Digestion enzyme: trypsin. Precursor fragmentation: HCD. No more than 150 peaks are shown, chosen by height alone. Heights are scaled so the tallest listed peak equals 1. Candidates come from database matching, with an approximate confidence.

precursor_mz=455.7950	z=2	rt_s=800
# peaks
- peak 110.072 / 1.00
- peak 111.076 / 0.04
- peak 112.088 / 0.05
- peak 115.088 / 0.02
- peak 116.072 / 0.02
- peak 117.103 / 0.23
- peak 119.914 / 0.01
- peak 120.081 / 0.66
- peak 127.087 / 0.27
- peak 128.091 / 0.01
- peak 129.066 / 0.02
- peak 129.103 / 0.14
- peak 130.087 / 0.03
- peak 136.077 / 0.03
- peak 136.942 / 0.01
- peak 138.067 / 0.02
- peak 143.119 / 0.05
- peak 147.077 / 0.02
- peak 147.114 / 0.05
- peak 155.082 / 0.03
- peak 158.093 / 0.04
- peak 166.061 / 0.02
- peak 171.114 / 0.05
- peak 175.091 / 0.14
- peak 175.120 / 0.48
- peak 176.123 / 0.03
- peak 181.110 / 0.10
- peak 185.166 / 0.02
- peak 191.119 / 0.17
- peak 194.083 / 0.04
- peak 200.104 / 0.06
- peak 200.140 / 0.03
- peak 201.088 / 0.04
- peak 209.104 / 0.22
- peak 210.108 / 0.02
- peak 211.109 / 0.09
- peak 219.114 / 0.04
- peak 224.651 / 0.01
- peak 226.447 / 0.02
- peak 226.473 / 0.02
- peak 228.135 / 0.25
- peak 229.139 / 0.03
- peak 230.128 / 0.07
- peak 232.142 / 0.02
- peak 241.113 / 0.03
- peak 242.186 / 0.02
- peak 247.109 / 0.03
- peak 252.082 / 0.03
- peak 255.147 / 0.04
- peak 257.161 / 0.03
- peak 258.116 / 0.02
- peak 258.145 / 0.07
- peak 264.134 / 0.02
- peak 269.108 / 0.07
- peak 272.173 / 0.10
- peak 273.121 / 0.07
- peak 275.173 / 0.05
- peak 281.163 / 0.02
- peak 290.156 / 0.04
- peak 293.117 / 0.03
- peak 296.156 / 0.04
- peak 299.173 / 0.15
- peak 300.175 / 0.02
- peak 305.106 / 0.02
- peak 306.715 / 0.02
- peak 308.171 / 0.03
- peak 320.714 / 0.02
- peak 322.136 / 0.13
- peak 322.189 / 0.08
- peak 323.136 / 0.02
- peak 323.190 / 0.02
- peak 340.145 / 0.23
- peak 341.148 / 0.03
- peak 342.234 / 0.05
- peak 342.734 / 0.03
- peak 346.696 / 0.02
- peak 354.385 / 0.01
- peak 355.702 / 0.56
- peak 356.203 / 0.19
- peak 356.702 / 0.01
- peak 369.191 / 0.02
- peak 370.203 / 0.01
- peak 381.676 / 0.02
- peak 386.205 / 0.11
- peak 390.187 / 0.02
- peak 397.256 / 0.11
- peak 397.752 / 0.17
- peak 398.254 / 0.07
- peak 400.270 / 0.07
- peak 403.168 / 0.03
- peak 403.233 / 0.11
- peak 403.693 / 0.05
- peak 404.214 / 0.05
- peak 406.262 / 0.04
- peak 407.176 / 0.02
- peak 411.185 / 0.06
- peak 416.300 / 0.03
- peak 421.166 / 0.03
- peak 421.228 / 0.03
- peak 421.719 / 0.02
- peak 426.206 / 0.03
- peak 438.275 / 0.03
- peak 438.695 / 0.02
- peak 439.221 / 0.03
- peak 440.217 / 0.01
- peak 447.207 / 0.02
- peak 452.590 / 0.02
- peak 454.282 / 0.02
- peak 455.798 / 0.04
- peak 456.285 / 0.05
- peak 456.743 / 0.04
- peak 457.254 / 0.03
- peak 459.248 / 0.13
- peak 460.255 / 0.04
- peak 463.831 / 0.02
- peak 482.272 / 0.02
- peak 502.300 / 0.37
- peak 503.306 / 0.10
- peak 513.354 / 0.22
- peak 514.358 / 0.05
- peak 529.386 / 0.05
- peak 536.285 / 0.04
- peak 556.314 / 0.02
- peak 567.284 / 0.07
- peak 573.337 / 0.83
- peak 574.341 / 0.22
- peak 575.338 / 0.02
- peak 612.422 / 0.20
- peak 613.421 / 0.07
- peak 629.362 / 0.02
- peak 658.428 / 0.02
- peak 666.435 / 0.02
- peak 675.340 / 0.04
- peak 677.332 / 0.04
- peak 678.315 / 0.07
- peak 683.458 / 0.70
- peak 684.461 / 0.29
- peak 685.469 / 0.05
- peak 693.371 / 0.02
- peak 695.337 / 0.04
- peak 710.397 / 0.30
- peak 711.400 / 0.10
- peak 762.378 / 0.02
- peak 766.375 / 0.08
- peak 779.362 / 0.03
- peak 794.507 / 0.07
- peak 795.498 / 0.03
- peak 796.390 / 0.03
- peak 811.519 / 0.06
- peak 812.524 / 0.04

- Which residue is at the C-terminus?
  R, that is, arginine.

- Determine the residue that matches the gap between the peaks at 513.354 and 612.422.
  The interval measures 99.068 and matches valine (V), residue mass 99.068.

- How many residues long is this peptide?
  A total of 8 residues.

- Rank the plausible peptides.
  VQAVLKPR 0.99

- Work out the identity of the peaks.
  y6 (683.458) | y1 (175.120) | y6 13C (684.461) | b2 (228.135) | y4 (513.354) | y5 (612.422) | y7-NH3++ (397.752) | b3 (299.173) | y2 (272.173) | b2-NH3 (211.109) | y7-NH3++ 13C (398.254) | y3 (400.270) | y5 13C (613.421) | y7 (811.519) | y4 13C (514.358) | y6++ (342.234) | R-NH3 immonium (112.088) | y6 13C2 (685.469) | y1-NH3 (158.093) | y7++ (406.262) | prec++ (455.798) | y7 13C (812.524) | y2-NH3 (255.147) | a2 (200.140) | y1 13C (176.123) | b2 13C (229.139) | y6++ 13C (342.734) | b3 13C (300.175) | y6-NH3 (666.435) | b3-H2O (281.163) | y5++ (306.715)